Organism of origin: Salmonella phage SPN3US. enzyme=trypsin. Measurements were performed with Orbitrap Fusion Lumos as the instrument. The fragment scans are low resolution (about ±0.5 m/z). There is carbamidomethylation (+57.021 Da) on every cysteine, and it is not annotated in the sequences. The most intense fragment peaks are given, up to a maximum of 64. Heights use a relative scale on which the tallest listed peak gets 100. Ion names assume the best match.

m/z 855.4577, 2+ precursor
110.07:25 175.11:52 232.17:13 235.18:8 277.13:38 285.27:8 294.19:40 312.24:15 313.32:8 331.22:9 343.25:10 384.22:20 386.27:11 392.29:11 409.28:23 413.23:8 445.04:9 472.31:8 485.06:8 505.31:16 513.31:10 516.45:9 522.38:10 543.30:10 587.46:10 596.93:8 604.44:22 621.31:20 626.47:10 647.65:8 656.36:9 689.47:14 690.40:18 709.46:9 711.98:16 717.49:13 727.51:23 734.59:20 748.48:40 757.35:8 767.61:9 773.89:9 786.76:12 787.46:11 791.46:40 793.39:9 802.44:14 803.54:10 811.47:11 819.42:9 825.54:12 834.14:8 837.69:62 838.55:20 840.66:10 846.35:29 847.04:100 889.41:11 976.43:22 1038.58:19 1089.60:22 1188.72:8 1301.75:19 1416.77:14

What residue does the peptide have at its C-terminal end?
R, that is, arginine.

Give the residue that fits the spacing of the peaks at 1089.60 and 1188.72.
The peaks are 99.12 apart, matching valine (V) with residue mass 99.07.

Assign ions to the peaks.
y1 +R (175.11), y5 (587.46), y7 +QS (802.44), y8 +S (889.41), y9 +S (976.43), y10 +I (1089.60), y11 +V (1188.72), y12 +L (1301.75), y13 +D (1416.77), b2 +HR (294.19), b3 +D (409.28), b4 +L (522.38), b5 +V (621.31), b6 +I (734.59), b13^2 (711.98), y4-NH3 (513.31), y6-H2O (656.36), b2-NH3 (277.13), b3-NH3 (392.29), b4-NH3 (505.31), b5-NH3 (604.44), b6-NH3 (717.49), parent-H2O^2 (846.35)

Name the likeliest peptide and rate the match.
HRDLVISSQSGNQLR [99%]

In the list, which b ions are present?
b2, b3, b4, b5, b6 and b13.

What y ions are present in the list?
y1, y5, y7, y8, y9, y10, y11, y12 and y13.